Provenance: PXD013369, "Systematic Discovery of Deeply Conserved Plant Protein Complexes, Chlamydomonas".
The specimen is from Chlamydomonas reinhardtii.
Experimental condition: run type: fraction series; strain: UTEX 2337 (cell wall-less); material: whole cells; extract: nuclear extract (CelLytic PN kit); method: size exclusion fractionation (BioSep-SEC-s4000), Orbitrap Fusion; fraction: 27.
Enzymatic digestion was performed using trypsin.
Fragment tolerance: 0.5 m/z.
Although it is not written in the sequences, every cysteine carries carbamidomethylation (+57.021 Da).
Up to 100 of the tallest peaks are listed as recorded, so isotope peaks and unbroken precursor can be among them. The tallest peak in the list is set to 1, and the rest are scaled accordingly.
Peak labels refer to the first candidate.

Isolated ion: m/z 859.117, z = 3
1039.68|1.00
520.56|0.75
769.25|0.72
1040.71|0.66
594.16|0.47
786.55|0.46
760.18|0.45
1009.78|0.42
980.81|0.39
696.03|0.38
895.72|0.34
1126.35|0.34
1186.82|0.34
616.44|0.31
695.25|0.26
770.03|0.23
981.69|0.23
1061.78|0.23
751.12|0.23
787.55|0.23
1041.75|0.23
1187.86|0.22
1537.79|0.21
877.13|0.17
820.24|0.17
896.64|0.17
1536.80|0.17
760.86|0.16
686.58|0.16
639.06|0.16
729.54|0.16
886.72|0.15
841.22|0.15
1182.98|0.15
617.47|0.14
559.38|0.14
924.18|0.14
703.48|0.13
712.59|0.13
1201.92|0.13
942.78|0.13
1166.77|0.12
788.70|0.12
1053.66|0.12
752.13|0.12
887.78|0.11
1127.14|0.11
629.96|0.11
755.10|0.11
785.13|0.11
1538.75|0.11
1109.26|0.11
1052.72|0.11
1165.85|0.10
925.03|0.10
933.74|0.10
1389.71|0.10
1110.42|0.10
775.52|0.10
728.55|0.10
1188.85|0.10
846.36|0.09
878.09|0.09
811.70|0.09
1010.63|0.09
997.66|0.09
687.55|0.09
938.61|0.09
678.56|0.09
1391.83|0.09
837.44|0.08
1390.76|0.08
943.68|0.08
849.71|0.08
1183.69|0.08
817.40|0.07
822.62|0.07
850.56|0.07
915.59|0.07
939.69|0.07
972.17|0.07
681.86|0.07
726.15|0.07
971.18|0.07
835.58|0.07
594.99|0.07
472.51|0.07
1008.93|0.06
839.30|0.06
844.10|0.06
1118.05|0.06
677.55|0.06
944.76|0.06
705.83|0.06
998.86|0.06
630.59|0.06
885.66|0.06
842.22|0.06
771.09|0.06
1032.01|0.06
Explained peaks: 472.51 y(4); 559.38 y(5); 616.44 y(6); 729.54 y(7); 786.55 y(8); 885.66 y(9); 942.78 y(10); 1039.68 y(11); 520.56 y(11)^2+; 1186.82 y(12); 594.16 y(12)^2+; 639.06 b(11)^2+; 1389.71 b(12); 695.25 b(12)^2+; 1536.80 b(13); 769.25 b(13)^2+; 895.72 b(16)^2+; 924.18 b(17)^2+; 980.81 b(18)^2+; 1008.93 b(19)^2+; 1052.72 b(20)^2+; 1109.26 b(21)^2+; 1165.85 b(22)^2+; 686.58 b(12)-H2O^2+; 760.18 b(13)-H2O^2+; 886.72 b(16)-H2O^2+; 617.47 y(6) isotope; 787.55 y(8) isotope; 943.68 y(10) isotope; 1040.71 y(11) isotope; 1187.86 y(12) isotope; 1390.76 b(12) isotope
Peptide matches:
1. TLHPSQCTSTYIFPGVGLGSLIAR [99%]
Formula: C115H183N31O34S
Theoretical neutral mass: 2574.3264 Da
Intensity explained: 52%
Bonds covered: 12 of 23
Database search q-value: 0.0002
From protein: Uncharacterized protein (CHLRE_06g251400v5, A8HYN3)
Location: 510-533
Organism: Chlamydomonas reinhardtii